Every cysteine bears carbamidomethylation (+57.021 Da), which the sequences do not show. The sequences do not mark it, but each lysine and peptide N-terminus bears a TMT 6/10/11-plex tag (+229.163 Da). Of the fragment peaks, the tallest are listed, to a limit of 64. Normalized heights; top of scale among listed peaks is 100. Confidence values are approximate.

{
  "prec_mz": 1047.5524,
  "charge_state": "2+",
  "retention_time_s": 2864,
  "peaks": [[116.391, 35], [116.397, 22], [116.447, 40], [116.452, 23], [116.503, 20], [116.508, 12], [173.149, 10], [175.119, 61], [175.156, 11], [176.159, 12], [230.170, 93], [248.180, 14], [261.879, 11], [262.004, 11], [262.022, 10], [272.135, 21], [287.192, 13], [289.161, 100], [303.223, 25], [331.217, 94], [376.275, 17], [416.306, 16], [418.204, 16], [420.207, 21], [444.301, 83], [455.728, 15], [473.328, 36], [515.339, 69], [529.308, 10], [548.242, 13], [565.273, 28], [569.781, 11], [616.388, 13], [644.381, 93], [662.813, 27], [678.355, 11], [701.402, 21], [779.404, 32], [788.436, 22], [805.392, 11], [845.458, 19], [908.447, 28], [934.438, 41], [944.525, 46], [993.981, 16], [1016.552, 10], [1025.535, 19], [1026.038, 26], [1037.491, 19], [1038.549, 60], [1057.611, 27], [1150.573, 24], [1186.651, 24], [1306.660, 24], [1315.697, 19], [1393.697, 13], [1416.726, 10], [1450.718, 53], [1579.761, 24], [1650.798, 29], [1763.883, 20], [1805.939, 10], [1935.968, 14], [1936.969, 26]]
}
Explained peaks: 175.12 y1 | 230.17 tag ion | 272.14 y2-NH3 | 289.16 y2 | 303.22 a1 | 331.22 b1 | 416.31 a2 | 418.20 y3 | 444.30 b2 | 515.34 b3 | 548.24 y4-NH3 | 565.27 y4 | 616.39 a4 | 644.38 b4 | 678.36 y5 | 701.40 b5 | 779.40 y6 | 788.44 b6 | 845.46 b7 | 908.45 y7 | 944.53 b8 | 1037.49 y8 | 1038.55 p-H2O(2+) | 1057.61 b9 | 1150.57 y9 | 1186.65 b10 | 1306.66 y11 | 1315.70 b11 | 1393.70 y12 | 1450.72 y13 | 1579.76 y14 | 1650.80 y15 | 1763.88 y16 | 1805.94 b15
Possible peptides:
#1 TLAEGSGVIEETIFENR - high
Calculated mass: 2093.0844 Da
Mass error: +2.8 ppm
Explained intensity: 69%
Bond coverage: 16 of 16
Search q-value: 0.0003
Protein: UDP-N-acetylglucosamine 1-carboxyvinyltransferase (murA, A0ABX6NIE7)
Location: 317-333
Neutral mass: 2093.090 Da
Termini: one end was not made by the enzyme
Order not shown by the fragments: none

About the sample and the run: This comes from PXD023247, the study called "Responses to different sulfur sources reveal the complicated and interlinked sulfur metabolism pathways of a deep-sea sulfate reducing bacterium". This sample is of Oceanidesulfovibrio marinus origin. The sample: run type: fraction series; strain: CS1; material: cells. Proteolytic enzyme: trypsin. The instrument in this experiment was Q Exactive Plus; ions were fragmented by HCD.